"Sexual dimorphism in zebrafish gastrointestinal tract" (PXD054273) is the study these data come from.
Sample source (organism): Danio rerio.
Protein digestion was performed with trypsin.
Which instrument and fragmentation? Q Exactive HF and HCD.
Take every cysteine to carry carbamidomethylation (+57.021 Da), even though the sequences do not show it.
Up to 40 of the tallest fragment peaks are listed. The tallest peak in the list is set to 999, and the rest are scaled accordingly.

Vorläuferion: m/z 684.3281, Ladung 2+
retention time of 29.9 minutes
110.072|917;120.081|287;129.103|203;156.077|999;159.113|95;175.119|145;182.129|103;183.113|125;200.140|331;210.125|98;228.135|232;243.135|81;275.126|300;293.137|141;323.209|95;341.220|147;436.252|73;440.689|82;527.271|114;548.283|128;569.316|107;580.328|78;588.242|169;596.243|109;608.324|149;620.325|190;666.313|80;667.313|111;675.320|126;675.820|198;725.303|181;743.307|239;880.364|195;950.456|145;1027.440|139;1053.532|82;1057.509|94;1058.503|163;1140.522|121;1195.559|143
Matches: {"QVLFHFTSDHH": 0.99}
Molecular formula: C63H86N18O17; Monoisotopic mass: 1366.6418 Da; Share of listed intensity explained: 73%; Protein match: Cytochrome c oxidase subunit 3 (mt-co3, Q9MIY4); Taxon: Danio rerio; Cleavage: one end was not made by the enzyme; Residues whose order the peaks leave open: Q1-V2, T7-D9
Assignments:
110.072|917 imm. H;120.081|287 imm. F;129.103|203 unknown;156.077|999 y1+;159.113|95 unknown;175.119|145 unknown;182.129|103 unknown;183.113|125 unknown;200.140|331 a2+;210.125|98 b2-H2O+;228.135|232 b2+;243.135|81 unknown;275.126|300 y2-H2O+;293.137|141 y2+;323.209|95 b3-H2O+;341.220|147 b3+;436.252|73 unknown;440.689|82 y7++;527.271|114 unknown;548.283|128 unknown;569.316|107 unknown;580.328|78 unknown;588.242|169 unknown;596.243|109 y5+;608.324|149 b5-NH3+;620.325|190 unknown;666.313|80 unknown;667.313|111 unknown;675.320|126 p-H2O++;675.820|198 p-NH3++;725.303|181 y6-H2O+;743.307|239 y6+;880.364|195 y7+;950.456|145 unknown;1027.440|139 y8+;1053.532|82 unknown;1057.509|94 b9-H2O+;1058.503|163 b9-NH3+;1140.522|121 y9+;1195.559|143 b10-NH3+